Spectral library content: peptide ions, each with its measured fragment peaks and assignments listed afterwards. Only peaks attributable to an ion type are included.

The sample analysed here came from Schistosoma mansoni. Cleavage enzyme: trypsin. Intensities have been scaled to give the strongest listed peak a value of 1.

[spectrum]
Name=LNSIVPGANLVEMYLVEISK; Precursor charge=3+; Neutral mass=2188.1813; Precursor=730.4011
       m/e       Int.        Ion
================================
   200.139       0.23        a_2
   226.119       0.25 internal-PGA
   228.134       0.67        b_2
   234.144       0.74        y_2
   297.154       0.33    b_3-H2O
   315.166       0.70        b_3
   340.160       0.90 internal-PGAN
   342.203       0.59 internal-LVE
   347.228       0.20        y_3
   410.237       0.20    b_4-H2O
   414.233       0.19 internal-NSIV
   424.152       0.18 internal-EMY
   453.244       1.00 internal-PGANL
   476.271       0.36        y_4
   552.310       0.34 internal-PGANLV
   575.339       0.70        y_5
   688.422       0.45        y_6
   851.486       0.29        y_7
   866.476       0.44        b_9
  1111.563       0.27        y_9
Reliability: 99%

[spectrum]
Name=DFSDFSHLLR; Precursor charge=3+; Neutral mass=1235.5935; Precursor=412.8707
       m/e       Int.        Ion
================================
    86.095       0.24   imm(L/I)
   110.071       0.21     imm(H)
   112.087       0.02 imm(R-NH3)
   120.081       1.00     imm(F)
   175.071       0.13 internal-SD-CO
   175.119       0.24        y_1
   197.103       0.02 internal-SH-CO
   203.066       0.06 internal-SD
   223.156       0.03 internal-HL-CO
   225.099       0.09 internal-SH
   235.107       0.67        a_2
   245.092       0.02    b_2-H2O
   251.149       0.04 internal-HL
   263.102       0.03        b_2
   271.176       0.03    y_2-NH3
   288.202       0.11        y_2
   338.183       0.05 internal-SHL
   372.167       0.02 internal-FSH
   401.286       0.22        y_3
   444.239       0.02      y_7++
   538.346       0.39        y_4
   607.366       0.04    y_5-H2O
   625.378       0.41        y_5
   772.446       0.17        y_6
Reliability: 99%

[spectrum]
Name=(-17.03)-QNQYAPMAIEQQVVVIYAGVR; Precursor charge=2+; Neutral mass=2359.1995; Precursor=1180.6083
       m/e       Int.        Ion
================================
   175.119       0.11        y_1
   201.105       0.05 internal-PM-CO
   208.072       0.02    b_2-H2O
   226.081       0.11        b_2
   228.133       0.02 internal-QV
   229.099       0.09 internal-PM
   243.108       0.08 internal-NQ
   300.137       0.23 internal-APM
   326.145       0.07        a_3
   331.207       0.05        y_3
   336.130       0.02    b_3-H2O
   337.113       0.07    b_3-NH3
   354.141       1.00        b_3
   385.226       0.10    y_4-NH3
   402.246       0.08        y_4
   413.220       0.08 internal-PMAI
   489.208       0.17        a_4
   500.180       0.03    b_4-NH3
   517.203       0.42        b_4
   542.260       0.08 internal-PMAIE
   548.282       0.02    y_5-NH3
   565.309       0.31        y_5
   588.241       0.19        b_5
   670.324       0.07 internal-PMAIEQ
   678.391       0.29        y_6
   685.296       0.02        b_6
   777.464       0.23        y_7
   876.529       0.23        y_8
   975.608       0.19        y_9
  1103.650       0.04       y_10
  1231.718       0.26       y_11
  1342.737       0.06   y_12-H2O
  1360.754       0.55       y_12
  1473.842       0.15       y_13
  1754.949       0.03   y_16-H2O
  1772.980       0.63       y_16
  1773.972       0.98 y_16 isotope
  1844.004       0.06       y_17
Reliability: 99%

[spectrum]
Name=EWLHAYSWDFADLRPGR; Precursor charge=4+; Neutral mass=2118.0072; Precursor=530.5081
       m/e       Int.        Ion
================================
   158.092       0.05    y_1-NH3
   159.091       0.38     imm(W)
   175.119       0.18        y_1
   209.104       0.06 internal-HA
   235.107       0.15 internal-AY
   251.149       0.09 internal-LH
   263.102       0.06 internal-DF
   300.156       0.05 internal-ADL
   312.163       0.05    y_3-NH3
   322.187       0.04 internal-LHA
   329.193       0.24        y_3
   468.267       0.04    y_4-NH3
   548.261       0.28    b_4-H2O
   581.351       0.09    y_5-NH3
   598.383       1.00        y_5
   619.298       0.19    b_5-H2O
   660.326       0.05     y_11++
   696.379       0.07    y_6-NH3
   767.413       0.07    y_7-NH3
   784.437       0.08        y_7
   931.509       0.54        y_8
  1046.535       0.40        y_9
  1232.615       0.08       y_10
Reliability: 99%

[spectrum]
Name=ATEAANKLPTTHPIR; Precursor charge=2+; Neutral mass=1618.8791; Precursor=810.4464
       m/e       Int.        Ion
================================
   155.081       0.06    b_2-H2O
   158.092       0.04    y_1-NH3
   173.092       0.06        b_2
   175.119       0.27        y_1
   243.144       0.05 internal-NK
   284.124       0.14    b_3-H2O
   302.134       0.11        b_3
   355.162       0.05    b_4-H2O
   373.170       0.10        b_4
   385.256       0.10        y_3
   437.214       0.06 internal-PTTH
   715.410       0.04 y_13-H2O++
   781.420       0.06    b_8-H2O
   799.439       0.06        b_8
   804.444       0.04    y_7-NH3
   821.464       1.00        y_7
   934.548       0.27        y_8
  1062.636       0.06        y_9
  1176.667       0.09       y_10
  1247.704       0.04       y_11
Reliability: 99%